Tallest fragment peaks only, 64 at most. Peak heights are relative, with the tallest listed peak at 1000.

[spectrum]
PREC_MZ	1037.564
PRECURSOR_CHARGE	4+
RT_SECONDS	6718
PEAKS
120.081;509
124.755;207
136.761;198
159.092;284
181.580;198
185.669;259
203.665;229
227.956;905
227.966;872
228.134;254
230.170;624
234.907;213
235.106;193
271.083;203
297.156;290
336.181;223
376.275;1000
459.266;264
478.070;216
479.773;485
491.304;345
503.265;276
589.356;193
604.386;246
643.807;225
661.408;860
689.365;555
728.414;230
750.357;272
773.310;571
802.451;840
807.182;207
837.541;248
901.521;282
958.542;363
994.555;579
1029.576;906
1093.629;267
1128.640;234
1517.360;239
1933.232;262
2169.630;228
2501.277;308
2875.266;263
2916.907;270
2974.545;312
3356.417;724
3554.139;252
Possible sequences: {"(tmt)-EGSVSIVGAVSPPGGDFSDPVTSATLGIVQVFWGLDK(tmt)": "fairly confident, 90%"}
Molecular formula: C183[13C]8H298N42[15N]2O58
Explained intensity: 47%
Backbone bonds with an ion: 13 of 36
Labelled peaks: 120.08 (Imm-F) | 159.09 (Imm-W) | 228.13 (int VQ) | 230.17 (tag ion) | 235.11 (int FS) | 376.28 (y(1)) | 491.30 (y(2)) | 503.27 (b(3)) | 604.39 (y(3)) | 661.41 (y(4)) | 689.37 (b(5)) | 802.45 (b(6)) | 901.52 (b(7)) | 958.54 (b(8)) | 994.56 (y(6)) | 1029.58 (b(9)) | 1093.63 (y(7)) | 1128.64 (b(10))

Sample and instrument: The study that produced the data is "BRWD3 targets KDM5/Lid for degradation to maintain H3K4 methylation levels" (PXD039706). The sample analysed here came from Drosophila melanogaster. Sample details: material: embryos; time: 18-24 h after egg laying; extract: anti-HA immunoprecipitation; mixed conditions: BRWD3-HA IP and Oregon-R control IP, 3 replicates each. Digestion was done with trypsin. Peptides were fragmented with HCD and the spectra were recorded on Orbitrap Fusion.